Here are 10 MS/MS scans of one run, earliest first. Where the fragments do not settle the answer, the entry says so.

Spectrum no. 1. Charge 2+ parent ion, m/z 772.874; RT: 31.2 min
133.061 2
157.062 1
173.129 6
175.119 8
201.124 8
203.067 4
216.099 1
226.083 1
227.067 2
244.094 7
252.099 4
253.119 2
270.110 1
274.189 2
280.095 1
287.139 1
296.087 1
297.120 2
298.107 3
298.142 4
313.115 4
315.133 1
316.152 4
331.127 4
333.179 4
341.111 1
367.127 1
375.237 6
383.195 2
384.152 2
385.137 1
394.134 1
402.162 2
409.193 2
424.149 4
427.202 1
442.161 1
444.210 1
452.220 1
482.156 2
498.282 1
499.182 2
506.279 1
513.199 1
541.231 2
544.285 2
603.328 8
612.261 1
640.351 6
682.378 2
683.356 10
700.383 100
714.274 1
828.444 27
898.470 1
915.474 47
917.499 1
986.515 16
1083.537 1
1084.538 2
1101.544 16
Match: ISDQN[+0.9840]ASGAPPMTVR [very strong, 99%]
Share of listed intensity explained: 83%
Bond coverage: 12 of 14
Matched peaks: [(173.129, "a(2)"), (175.119, "y(1)"), (201.124, "b(2)"), (203.067, "int(SD)"), (216.099, "int(ASG)"), (244.094, "int(DQ)"), (274.189, "y(2)"), (287.139, "int(ASGA)"), (298.142, "b(3)-H2O"), (313.115, "int(SDQ-H2O)"), (315.133, "int(QN[+0.9840]A)"), (316.152, "b(3)"), (331.127, "int(SDQ)"), (375.237, "y(3)"), (402.162, "int(QN[+0.9840]AS)"), (427.202, "int(PPMT)"), (444.210, "b(4)"), (506.279, "y(4)"), (541.231, "b(5)-H2O"), (603.328, "y(5)"), (612.261, "b(6)-H2O"), (682.378, "y(6)-H2O"), (683.356, "y(6)-NH3"), (700.383, "y(6)"), (828.444, "y(8)"), (915.474, "y(9)"), (986.515, "y(10)"), (1083.537, "y(11)-H2O"), (1084.538, "y(11)-H2O+i"), (1101.544, "y(11)")]

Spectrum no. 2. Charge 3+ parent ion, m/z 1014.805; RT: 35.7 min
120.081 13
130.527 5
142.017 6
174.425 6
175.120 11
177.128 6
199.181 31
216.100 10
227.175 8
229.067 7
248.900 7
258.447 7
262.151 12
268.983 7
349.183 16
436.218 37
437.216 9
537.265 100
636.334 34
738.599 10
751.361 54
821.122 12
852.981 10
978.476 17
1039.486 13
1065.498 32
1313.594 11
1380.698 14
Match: LLEGEDAHLSSSQFSSGSQ[+0.9840]SSRDVTSSSR [very weak, 35%]; or LLEGEDAHLSSSQ[+0.9840]FSSGSQSSRDVTSSSR [very weak, 35%]; or LLEGEDAHLSSSQFSSGSQSSRDVTSSSR selected as M+1 [very weak, 20%]
Matched peaks for the first candidate: [(120.081, "imm F"), (175.120, "y(1)"), (199.181, "a(2)"), (216.100, "int(SQ)"), (227.175, "b(2)"), (262.151, "y(2)"), (349.183, "y(3)"), (436.218, "y(4)"), (437.216, "int(DAHL)"), (537.265, "y(5)"), (636.334, "y(6)"), (751.361, "y(7)"), (978.476, "b(9)")]

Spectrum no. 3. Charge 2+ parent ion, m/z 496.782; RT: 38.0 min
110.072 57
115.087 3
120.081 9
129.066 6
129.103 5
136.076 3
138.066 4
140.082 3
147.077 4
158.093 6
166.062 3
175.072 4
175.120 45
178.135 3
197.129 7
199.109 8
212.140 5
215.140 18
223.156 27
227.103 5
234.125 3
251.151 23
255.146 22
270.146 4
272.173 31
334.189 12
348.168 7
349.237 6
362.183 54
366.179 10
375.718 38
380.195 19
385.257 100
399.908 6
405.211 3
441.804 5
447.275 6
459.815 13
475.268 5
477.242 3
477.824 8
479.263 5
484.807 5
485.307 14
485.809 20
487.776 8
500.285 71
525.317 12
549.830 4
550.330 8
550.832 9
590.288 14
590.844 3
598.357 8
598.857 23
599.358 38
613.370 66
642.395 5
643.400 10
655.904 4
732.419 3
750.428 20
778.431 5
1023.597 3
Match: Q[+0.9840]IHIDIPR [very strong, 99%]
Share of listed intensity explained: 66%
Bond coverage: 6 of 7
Matched peaks: [(110.072, "imm H"), (158.093, "y(1)-NH3"), (175.120, "y(1)"), (215.140, "a(2)"), (223.156, "int(IH-CO)"), (251.151, "int(IH)"), (255.146, "y(2)-NH3"), (272.173, "y(2)"), (362.183, "b(3)-H2O"), (366.179, "int(HID)"), (375.718, "y(6)^2"), (380.195, "b(3)"), (385.257, "y(3)"), (475.268, "b(4)-H2O"), (479.263, "int(IHID)"), (487.776, "precursor-H2O^2"), (500.285, "y(4)"), (613.370, "y(5)"), (732.419, "y(6)-H2O"), (750.428, "y(6)")]

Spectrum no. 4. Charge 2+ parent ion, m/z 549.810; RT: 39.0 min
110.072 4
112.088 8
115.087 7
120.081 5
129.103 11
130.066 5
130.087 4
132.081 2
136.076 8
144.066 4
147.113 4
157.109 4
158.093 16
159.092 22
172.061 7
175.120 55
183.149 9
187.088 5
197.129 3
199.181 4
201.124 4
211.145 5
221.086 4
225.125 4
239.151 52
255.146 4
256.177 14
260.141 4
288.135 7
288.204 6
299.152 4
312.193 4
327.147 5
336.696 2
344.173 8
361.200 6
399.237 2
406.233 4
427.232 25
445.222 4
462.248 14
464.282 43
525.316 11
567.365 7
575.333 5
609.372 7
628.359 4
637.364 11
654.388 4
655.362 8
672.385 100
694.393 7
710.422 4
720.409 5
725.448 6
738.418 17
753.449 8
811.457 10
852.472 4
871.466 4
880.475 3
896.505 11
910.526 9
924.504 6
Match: [+42.0106]-EVRPITWR [very strong, 99%]
Share of listed intensity explained: 69%
Bond coverage: 6 of 7
Matched peaks: [(112.088, "imm R-NH3"), (144.066, "a(1)"), (157.109, "y(1)-H2O"), (158.093, "y(1)-NH3"), (159.092, "imm W"), (172.061, "b(1)"), (175.120, "y(1)"), (183.149, "int(PI-CO)"), (211.145, "int(PI)"), (256.177, "int(VR)"), (260.141, "int(TW-CO)"), (288.135, "int(TW)"), (312.193, "int(PIT)"), (336.696, "y(5)^2"), (344.173, "y(2)-NH3"), (361.200, "y(2)"), (399.237, "a(3)"), (406.233, "y(6)-NH3^2"), (427.232, "b(3)"), (445.222, "y(3)-NH3"), (462.248, "y(3)"), (464.282, "y(7)^2"), (575.333, "y(4)"), (609.372, "a(5)"), (637.364, "b(5)"), (655.362, "y(5)-NH3"), (672.385, "y(5)"), (710.422, "a(6)"), (720.409, "b(6)-H2O"), (738.418, "b(6)"), (811.457, "y(6)-NH3"), (896.505, "a(7)"), (910.526, "y(7)-NH3"), (924.504, "b(7)")]

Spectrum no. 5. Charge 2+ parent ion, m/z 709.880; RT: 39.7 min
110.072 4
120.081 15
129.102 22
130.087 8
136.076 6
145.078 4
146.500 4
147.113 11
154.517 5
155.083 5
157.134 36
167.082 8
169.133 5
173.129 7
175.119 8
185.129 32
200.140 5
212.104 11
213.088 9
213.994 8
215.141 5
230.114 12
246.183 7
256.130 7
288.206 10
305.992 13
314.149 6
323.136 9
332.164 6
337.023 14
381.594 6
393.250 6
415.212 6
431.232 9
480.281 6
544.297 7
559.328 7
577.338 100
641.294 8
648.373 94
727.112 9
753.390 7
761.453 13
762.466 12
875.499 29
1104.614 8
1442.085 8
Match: LAETQ[+0.9840]NIAPSFVK [moderate, 65%]; or LAETQNIAPSFVK selected as M+1 [very weak, 35%]
The extra dalton could be deamidation or an isotope peak.
Matched peaks for the first candidate: [(120.081, "imm F"), (129.102, "y(1)-H2O"), (130.087, "y(1)-NH3"), (147.113, "y(1)"), (157.134, "a(2)"), (185.129, "b(2)"), (246.183, "y(2)"), (256.130, "int(APS)"), (314.149, "int(PSF-H2O)"), (332.164, "int(PSF)"), (393.250, "y(3)"), (415.212, "b(4)"), (431.232, "int(PSFV)"), (480.281, "y(4)"), (544.297, "y(10)-H2O^2"), (559.328, "y(5)-H2O"), (577.338, "y(5)"), (648.373, "y(6)"), (753.390, "b(7)-H2O"), (761.453, "y(7)"), (875.499, "y(8)")]

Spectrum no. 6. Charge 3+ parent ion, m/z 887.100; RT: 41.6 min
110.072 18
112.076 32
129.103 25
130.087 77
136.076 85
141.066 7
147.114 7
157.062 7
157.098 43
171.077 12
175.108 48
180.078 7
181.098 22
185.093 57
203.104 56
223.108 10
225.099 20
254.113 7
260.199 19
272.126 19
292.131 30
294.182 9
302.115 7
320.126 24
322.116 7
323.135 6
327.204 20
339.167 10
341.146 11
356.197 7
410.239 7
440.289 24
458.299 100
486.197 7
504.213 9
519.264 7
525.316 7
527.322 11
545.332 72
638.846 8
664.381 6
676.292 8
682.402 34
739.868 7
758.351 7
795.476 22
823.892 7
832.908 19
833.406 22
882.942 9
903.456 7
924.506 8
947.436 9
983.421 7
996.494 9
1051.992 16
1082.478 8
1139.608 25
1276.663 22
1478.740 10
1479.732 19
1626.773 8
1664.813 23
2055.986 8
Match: TTSSYQNLVWSDHSQELHSPTLK selected as M+1 [moderate, 70%]; or TTSSYQN[+0.9840]LVWSDHSQELHSPTLK [very weak, 15%]
The extra dalton could be deamidation or an isotope peak.
Matched peaks for the first candidate: [(110.072, "imm H"), (129.103, "y(1)-H2O"), (130.087, "y(1)-NH3"), (136.076, "imm Y"), (147.114, "y(1)"), (175.108, "a(2)"), (185.093, "b(2)-H2O"), (203.104, "b(2)"), (225.099, "int(HS)"), (260.199, "y(2)"), (272.126, "b(3)-H2O"), (292.131, "int(YQ)"), (327.204, "int(NLV)"), (356.197, "int(QNL)"), (440.289, "y(4)-H2O"), (458.299, "y(4)"), (527.322, "y(5)-H2O"), (545.332, "y(5)"), (664.381, "y(6)-H2O"), (739.868, "y(13)^2"), (795.476, "y(7)"), (832.908, "y(14)^2"), (833.406, "y(14)^2+i"), (1139.608, "y(10)"), (1276.663, "y(11)"), (1478.740, "y(13)"), (1479.732, "y(13)+i"), (1664.813, "y(14)")]

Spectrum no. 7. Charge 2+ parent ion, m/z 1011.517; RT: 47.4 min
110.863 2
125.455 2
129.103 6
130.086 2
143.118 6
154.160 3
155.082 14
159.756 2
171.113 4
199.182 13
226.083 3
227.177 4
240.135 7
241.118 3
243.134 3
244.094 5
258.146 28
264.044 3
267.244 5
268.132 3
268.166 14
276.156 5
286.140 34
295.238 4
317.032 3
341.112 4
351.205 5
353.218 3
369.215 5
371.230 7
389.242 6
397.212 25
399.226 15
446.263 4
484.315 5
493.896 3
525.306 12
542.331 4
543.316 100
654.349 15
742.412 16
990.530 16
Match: LLDGIQDNYTFAQPGIQ[+0.9840]K [strong, 90%]
Share of listed intensity explained: 81%
Bond coverage: 8 of 17
Matched peaks: [(129.103, "y(1)-H2O"), (130.086, "y(1)-NH3"), (143.118, "int(GI-CO)"), (155.082, "int(PG)"), (171.113, "int(GI)"), (199.182, "a(2)"), (227.177, "b(2)"), (243.134, "int(IQ[+0.9840])"), (244.094, "int(QD)"), (258.146, "y(2)-H2O"), (268.166, "int(PGI)"), (276.156, "y(2)"), (286.140, "int(LDG)"), (371.230, "y(3)-H2O"), (389.242, "y(3)"), (397.212, "int(PGIQ[+0.9840])"), (399.226, "b(4)"), (446.263, "y(4)"), (543.316, "y(5)"), (654.349, "y(6)-NH3"), (742.412, "y(7)"), (990.530, "y(9)")]

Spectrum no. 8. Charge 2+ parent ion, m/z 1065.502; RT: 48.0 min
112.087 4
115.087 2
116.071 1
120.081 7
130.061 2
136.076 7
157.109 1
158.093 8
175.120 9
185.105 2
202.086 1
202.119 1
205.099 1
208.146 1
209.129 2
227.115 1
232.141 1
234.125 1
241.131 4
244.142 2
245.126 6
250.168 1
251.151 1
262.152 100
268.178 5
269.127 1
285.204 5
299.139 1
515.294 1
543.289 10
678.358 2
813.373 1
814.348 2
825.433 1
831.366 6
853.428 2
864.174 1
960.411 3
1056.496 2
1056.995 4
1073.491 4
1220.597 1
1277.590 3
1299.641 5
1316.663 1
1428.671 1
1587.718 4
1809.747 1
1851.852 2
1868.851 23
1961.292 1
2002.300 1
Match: KREEYFGFIEQYYDSR [very strong, 99%]
Share of listed intensity explained: 86%
Bond coverage: 8 of 15
Matched peaks: [(112.087, "imm R-NH3"), (120.081, "imm F"), (136.076, "imm Y"), (157.109, "y(1)-H2O"), (158.093, "y(1)-NH3"), (175.120, "y(1)"), (205.099, "int(FG)"), (244.142, "y(2)-H2O"), (245.126, "y(2)-NH3"), (262.152, "y(2)"), (268.178, "b(2)-NH3"), (285.204, "b(2)"), (515.294, "a(4)"), (543.289, "b(4)"), (814.348, "y(6)-NH3"), (825.433, "a(6)"), (831.366, "y(6)"), (853.428, "b(6)"), (960.411, "y(7)"), (1056.496, "precursor-H2O^2"), (1056.995, "precursor-NH3^2"), (1073.491, "y(8)"), (1277.590, "y(10)"), (1299.641, "b(10)"), (1587.718, "y(12)"), (1868.851, "b(14)")]

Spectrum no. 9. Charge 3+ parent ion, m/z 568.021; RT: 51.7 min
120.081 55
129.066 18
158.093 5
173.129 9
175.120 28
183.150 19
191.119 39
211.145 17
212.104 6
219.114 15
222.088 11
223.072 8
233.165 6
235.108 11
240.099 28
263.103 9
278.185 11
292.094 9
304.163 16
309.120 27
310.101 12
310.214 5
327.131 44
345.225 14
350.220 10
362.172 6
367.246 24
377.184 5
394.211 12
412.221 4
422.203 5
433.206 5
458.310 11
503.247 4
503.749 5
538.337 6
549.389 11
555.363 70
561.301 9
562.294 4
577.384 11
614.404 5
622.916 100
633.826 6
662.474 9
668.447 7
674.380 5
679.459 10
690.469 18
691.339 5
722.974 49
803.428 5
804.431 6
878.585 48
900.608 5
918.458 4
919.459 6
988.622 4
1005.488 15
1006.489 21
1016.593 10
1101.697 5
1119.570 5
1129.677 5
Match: Q[+0.9840]QSLPLRPIIPLVAR [weak, 50%]; or QQ[+0.9840]SLPLRPIIPLVAR [very weak, 30%]; or QQSLPLRPIIPLVAR selected as M+1 [very weak, 20%]
Matched peaks for the first candidate: [(158.093, "y(1)-NH3"), (175.120, "y(1)"), (183.150, "int(LP-CO)"), (211.145, "int(LP)"), (240.099, "b(2)-H2O"), (278.185, "y(5)^2"), (310.214, "int(PLV)"), (327.131, "b(3)-H2O"), (345.225, "y(3)"), (367.246, "int(PLR)"), (458.310, "y(4)"), (538.337, "y(5)-NH3"), (555.363, "y(5)"), (577.384, "int(PLRPI)"), (614.404, "y(11)-NH3^2"), (622.916, "y(11)^2"), (668.447, "y(6)"), (679.459, "y(12)^2"), (690.469, "int(PLRPII)"), (722.974, "y(13)^2"), (878.585, "y(8)"), (1016.593, "b(9)-H2O"), (1129.677, "b(10)-H2O")]

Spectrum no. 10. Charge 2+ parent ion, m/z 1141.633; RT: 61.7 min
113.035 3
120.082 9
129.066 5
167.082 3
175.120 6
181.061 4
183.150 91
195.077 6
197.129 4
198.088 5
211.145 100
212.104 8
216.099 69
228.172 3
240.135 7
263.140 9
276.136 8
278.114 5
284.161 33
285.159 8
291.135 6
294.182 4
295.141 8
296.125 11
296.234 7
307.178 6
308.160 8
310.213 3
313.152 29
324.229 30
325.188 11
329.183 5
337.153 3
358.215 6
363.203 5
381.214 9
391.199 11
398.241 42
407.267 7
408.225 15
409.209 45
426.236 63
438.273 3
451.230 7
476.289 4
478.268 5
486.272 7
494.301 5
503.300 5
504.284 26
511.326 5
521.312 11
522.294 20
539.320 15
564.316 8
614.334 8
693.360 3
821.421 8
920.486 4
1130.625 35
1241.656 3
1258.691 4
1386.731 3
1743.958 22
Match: TNPLIPLFQQPLVQEIFER [very strong, 98%]
Share of listed intensity explained: 79%
Bond coverage: 13 of 18
Matched peaks: [(120.082, "imm F"), (175.120, "y(1)"), (183.150, "int(PL-CO)"), (198.088, "b(2)-H2O"), (211.145, "int(PL)"), (212.104, "int(NP)"), (216.099, "b(2)"), (276.136, "int(FQ)"), (285.159, "a(3)"), (295.141, "b(3)-H2O"), (296.125, "b(3)-NH3"), (310.213, "int(PLV)"), (313.152, "b(3)"), (324.229, "int(PLI)"), (325.188, "int(NPL)"), (358.215, "int(PLF)"), (398.241, "a(4)"), (408.225, "b(4)-H2O"), (409.209, "b(4)-NH3"), (426.236, "b(4)"), (438.273, "int(NPLI)"), (451.230, "y(3)"), (486.272, "int(PLFQ)"), (511.326, "a(5)"), (521.312, "b(5)-H2O"), (522.294, "b(5)-NH3"), (539.320, "b(5)"), (564.316, "y(4)"), (614.334, "int(PLFQQ)"), (693.360, "y(5)"), (821.421, "y(6)"), (920.486, "y(7)"), (1130.625, "y(9)"), (1241.656, "y(10)-NH3"), (1258.691, "y(10)"), (1386.731, "y(11)"), (1743.958, "y(14)")]

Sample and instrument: The biological source of the sample is Homo sapiens. Digestion protease: trypsin. Which fragmentation method? HCD.